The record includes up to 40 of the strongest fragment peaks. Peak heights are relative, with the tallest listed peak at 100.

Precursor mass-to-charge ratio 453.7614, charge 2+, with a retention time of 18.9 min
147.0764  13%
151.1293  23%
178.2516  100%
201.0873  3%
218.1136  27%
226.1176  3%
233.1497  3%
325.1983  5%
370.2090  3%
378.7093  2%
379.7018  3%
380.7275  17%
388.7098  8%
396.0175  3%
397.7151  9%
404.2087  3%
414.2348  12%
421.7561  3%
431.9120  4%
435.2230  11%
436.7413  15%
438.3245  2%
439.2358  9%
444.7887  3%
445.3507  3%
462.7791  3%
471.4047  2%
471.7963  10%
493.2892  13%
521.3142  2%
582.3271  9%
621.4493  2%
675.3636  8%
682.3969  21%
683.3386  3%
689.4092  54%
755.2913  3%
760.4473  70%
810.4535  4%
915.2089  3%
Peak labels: 147.0764 y1, 218.1136 y2, 414.2348 y4, 582.3271 y6, 325.1983 b3, 493.2892 b5, 689.4092 b7, 760.4473 b8, 380.7275 b8 2+, 201.0873 y2-NH3
First choice: APRPAPVAQ
Confidence: secure, 99%
Alternatives: -
Mods: none
Molecular formula: C40H67N13O11
Cleavages seen: 4 of 8
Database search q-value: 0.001
Neutral mass: 905.508 Da
Order taken from the database: A1-R3, P4-A5, P6-V7

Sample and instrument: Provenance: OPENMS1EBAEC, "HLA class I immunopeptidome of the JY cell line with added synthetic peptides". Biological source: Homo sapiens. Recorded for this sample: strain: JY cell line. Protease treatment was omitted before the peptides were measured. The method of fragmentation was CID.